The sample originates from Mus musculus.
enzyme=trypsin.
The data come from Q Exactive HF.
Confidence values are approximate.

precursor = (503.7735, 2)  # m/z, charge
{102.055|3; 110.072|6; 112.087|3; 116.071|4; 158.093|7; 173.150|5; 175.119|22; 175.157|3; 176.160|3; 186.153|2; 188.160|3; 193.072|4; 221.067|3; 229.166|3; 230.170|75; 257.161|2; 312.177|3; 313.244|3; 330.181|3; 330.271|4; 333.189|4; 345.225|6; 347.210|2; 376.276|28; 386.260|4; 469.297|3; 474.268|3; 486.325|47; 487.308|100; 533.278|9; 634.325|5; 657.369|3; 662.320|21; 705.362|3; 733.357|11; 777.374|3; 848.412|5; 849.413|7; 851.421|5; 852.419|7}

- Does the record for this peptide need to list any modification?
  Yes. What should be reported: a TMT 6/10/11-plex tag on the N-terminus.

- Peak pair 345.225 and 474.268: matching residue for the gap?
  The distance between the peaks is 129.043, which fits the residue mass of glutamate (E), 129.043.

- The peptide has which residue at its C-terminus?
  Arginine (R)

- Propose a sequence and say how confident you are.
  1) (tmt)-SSEEAVR | 0.98

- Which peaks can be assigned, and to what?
  Imm-E (102.055); Imm-R-NH3 (112.087); y1-NH3 (158.093); y1 (175.119); intact tag (230.170); y2-NH3 (257.161); y3 (345.225); y4 (474.268); b3 (533.278); a4 (634.325); b4 (662.320); a5 (705.362); b5 (733.357)

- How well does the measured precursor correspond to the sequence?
  The theoretical value, m/z 503.7720, yields a relative error of +3.0 ppm.

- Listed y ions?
  y1, y3 and y4.

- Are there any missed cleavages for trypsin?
  The peptide contains none.